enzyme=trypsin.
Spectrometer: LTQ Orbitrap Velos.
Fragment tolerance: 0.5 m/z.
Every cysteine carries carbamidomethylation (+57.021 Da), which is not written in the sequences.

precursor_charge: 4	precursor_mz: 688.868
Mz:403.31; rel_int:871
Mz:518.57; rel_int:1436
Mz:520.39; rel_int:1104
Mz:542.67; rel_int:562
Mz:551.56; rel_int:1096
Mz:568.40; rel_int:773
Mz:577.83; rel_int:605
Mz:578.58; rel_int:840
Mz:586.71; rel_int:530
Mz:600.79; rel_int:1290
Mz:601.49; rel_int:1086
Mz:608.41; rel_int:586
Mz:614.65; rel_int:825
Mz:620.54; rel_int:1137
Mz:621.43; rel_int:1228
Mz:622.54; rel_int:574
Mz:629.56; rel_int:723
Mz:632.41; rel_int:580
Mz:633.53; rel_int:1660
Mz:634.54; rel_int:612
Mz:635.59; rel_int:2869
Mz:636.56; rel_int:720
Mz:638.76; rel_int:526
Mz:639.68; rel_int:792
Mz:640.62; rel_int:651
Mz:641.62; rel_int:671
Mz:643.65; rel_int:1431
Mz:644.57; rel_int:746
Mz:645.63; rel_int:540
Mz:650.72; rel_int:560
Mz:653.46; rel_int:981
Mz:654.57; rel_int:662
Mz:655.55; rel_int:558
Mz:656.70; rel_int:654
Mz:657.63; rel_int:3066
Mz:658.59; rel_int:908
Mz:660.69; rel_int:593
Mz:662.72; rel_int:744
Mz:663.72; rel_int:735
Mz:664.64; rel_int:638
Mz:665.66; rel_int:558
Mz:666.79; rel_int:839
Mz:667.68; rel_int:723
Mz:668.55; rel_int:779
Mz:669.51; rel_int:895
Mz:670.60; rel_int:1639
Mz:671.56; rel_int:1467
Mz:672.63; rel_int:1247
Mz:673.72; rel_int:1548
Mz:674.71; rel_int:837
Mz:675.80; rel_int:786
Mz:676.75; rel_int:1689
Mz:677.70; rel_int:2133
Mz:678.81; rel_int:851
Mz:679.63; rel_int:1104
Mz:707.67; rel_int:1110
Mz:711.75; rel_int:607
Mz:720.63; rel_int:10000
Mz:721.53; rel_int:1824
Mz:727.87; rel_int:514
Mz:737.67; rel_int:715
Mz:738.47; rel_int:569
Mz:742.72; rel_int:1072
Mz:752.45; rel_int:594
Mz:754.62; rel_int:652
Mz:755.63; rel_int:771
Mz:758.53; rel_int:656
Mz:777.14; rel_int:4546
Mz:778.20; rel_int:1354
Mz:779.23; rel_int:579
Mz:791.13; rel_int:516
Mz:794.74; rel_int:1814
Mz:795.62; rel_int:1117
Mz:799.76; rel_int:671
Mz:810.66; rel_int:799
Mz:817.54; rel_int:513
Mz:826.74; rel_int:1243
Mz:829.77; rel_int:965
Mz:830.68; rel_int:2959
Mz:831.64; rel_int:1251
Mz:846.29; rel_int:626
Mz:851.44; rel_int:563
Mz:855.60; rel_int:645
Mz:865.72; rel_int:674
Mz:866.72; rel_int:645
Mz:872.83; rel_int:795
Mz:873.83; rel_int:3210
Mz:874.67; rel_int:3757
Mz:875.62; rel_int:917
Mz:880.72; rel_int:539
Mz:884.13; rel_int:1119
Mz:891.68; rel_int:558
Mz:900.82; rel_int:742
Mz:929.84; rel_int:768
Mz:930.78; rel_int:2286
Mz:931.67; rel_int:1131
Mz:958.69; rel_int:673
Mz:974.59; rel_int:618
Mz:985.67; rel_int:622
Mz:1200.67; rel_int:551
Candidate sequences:
* LKDLYPELEVIGINADNAVPHYLR, probable, 90%
Mods: none | Explained intensity: 31% | Cleavages seen: 6 of 23 | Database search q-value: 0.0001 | Measured neutral mass: 2751.443 Da
Peaks accounted for: {"y14 3+": 518.57, "b9 2+ or y15 3+": 551.56, "y10 2+": 578.58, "b10 2+": 600.79, "b5": 633.53, "b5 13C": 634.54, "y11 2+": 635.59, "b11 2+": 657.63, "y19 3+": 707.67, "y13 2+": 720.63, "b13 2+": 742.72, "y14 2+": 777.14, "y7": 855.60, "y23-H2O 3+": 874.67, "b10": 1200.67}